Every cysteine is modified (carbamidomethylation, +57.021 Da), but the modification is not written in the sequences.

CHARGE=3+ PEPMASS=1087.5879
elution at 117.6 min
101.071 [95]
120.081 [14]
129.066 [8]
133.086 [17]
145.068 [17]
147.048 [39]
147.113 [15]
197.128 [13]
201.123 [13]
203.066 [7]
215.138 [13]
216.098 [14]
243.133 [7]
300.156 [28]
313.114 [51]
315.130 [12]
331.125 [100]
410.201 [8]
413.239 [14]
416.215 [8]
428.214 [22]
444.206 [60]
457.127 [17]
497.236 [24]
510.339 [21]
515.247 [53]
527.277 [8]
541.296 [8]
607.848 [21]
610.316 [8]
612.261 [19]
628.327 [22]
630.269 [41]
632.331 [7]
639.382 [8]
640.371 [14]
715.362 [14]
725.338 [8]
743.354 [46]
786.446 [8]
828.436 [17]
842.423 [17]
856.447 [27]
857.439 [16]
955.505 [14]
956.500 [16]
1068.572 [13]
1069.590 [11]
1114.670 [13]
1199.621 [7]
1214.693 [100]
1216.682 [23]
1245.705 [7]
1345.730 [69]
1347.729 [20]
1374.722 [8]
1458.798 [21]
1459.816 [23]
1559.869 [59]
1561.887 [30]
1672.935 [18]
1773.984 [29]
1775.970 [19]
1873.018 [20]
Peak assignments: {"y1 +K": 147.113, "y4 +HII": 510.339, "y5 +E": 639.382, "y6 +F": 786.446, "y10": 1214.693, "y10^2": 607.848, "y11 +M": 1345.730, "y12 +I": 1458.798, "y13 +T": 1559.869, "y14 +I": 1672.935, "y15 +T": 1773.984, "b2 +DS": 203.066, "b3 +Q": 331.125, "b4 +I": 444.206, "b5 +A": 515.247, "b6 +D": 630.269, "b7 +I": 743.354, "b8 +L": 856.447, "b3-H2O": 313.114, "b5-H2O": 497.236, "b6-H2O": 612.261, "b7-H2O": 725.338, "a4": 416.215, "a7": 715.362, "int. TI-H2O": 197.128, "int. LS": 201.123, "int. TI": 215.138, "int. SQ": 216.098, "int. IAD": 300.156, "int. IADI": 413.239, "int. QIAD": 428.214, "imm Q": 101.071, "imm F": 120.081}
First choice: DSQIADILSTSGTVVTITIMPAFIFEHIIK
Conf.: confident, 99%
Other possibilities: nothing close
PTMs: none | Precursor error: +0.1 ppm | Backbone bonds with an ion: 17 of 29 | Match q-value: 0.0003 | Taxon: Homo sapiens | Precursor neutral mass: 3259.742 Da

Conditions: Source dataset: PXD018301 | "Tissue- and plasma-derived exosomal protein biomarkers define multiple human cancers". The study's record names Homo sapiens and Mus musculus. The enzyme used for digestion was trypsin. The peptide ions were fragmented by HCD.